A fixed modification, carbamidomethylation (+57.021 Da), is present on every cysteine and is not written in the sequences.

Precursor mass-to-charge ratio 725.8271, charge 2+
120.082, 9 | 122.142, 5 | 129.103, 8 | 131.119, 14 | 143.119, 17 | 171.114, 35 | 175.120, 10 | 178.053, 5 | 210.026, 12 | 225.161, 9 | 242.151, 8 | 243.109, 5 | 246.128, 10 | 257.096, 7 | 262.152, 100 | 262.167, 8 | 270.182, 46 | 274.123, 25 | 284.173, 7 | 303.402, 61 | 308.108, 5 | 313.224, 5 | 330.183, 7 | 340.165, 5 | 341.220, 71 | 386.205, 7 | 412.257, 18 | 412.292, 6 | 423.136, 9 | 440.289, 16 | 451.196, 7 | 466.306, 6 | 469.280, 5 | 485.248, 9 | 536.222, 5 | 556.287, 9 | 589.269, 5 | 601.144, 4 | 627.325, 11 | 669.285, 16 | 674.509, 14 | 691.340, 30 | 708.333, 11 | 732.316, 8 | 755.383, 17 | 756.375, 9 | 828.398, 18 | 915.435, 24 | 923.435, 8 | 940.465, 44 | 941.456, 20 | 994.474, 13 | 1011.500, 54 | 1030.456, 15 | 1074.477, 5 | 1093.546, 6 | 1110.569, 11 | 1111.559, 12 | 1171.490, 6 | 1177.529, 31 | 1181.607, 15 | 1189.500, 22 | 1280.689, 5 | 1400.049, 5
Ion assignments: 120.08 immonium F | 175.12 y1 | 246.13 a2 | 262.15 y2 | 274.12 b2 | 423.14 int(CFD) | 536.22 b4 | 589.27 y10 2+ | 669.29 y11 2+ | 691.34 y6 | 828.40 y7 | 915.44 y8 | 1030.46 y9 | 1074.48 b9 | 1171.49 b10-H2O | 1177.53 y10 | 1189.50 b10
Peptide matches:
1) ICFDSHGEKDSR	0.99
Mods: only the fixed ones
Error: +6.2 ppm
Share of listed intensity explained: 33%
Protein's organism: Drosophila melanogaster
Residues whose order the peaks leave open: G7-K9

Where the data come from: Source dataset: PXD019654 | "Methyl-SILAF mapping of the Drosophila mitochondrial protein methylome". Origin (species): Drosophila melanogaster. Enzyme: trypsin. The fragments were produced by HCD.